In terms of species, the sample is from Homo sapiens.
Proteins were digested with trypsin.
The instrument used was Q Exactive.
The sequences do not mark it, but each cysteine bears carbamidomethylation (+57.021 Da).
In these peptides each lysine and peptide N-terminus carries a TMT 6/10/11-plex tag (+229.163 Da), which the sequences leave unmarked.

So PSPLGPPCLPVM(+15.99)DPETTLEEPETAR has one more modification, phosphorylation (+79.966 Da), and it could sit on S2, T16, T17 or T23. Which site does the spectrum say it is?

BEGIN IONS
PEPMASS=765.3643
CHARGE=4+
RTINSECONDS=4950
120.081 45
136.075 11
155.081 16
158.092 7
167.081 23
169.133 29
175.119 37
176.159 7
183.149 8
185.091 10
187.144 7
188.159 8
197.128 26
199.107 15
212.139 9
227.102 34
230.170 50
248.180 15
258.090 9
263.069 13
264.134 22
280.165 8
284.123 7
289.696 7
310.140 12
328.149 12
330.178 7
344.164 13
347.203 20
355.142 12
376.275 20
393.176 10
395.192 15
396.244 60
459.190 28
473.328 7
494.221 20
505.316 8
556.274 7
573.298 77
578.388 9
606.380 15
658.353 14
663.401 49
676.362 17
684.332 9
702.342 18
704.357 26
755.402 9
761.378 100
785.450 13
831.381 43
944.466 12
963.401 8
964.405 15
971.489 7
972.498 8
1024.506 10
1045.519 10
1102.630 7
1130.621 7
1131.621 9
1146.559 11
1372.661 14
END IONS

The position is S2, as in PS(+79.97)PLGPPCLPVM(+15.99)DPETTLEEPETAR. S2 accounts for b2 at 494.221, b4 at 704.357 and b5 at 761.378, which T16 cannot do. b2 at 494.221, b4 at 704.357 and b5 at 761.378: consistent with S2, not with T17. The evidence from y5 at 573.298, b5 at 761.378 and y7 at 831.381 fits S2 and not T23.

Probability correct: 0.99
Fragment matches:
155.08 → internal-GP
158.09 → y1-NH3
169.13 → internal-PV-CO
175.12 → y1
197.13 → internal-PV
199.11 → internal-PE-CO
227.10 → internal-PE
230.17 → whole tag
258.09 → internal-PC
263.07 → internal-M(+15.99)D
310.14 → internal-PET-H2O
328.15 → internal-PET
330.18 → y3-NH3
344.16 → internal-PVM(+15.99)
347.20 → y3
355.14 → internal-PPC
396.24 → b2-H3PO4
459.19 → internal-PVM(+15.99)D
494.22 → b2
556.27 → y5-NH3
573.30 → y5
606.38 → b4-H3PO4
663.40 → b5-H3PO4
676.36 → a4
684.33 → y6-H2O
702.34 → y6
704.36 → b4
761.38 → b5
831.38 → y7
944.47 → y8
1045.52 → y9
1130.62 → b9-H3PO4
1131.62 → b9-H3PO4 iso1
1146.56 → y10
1372.66 → y12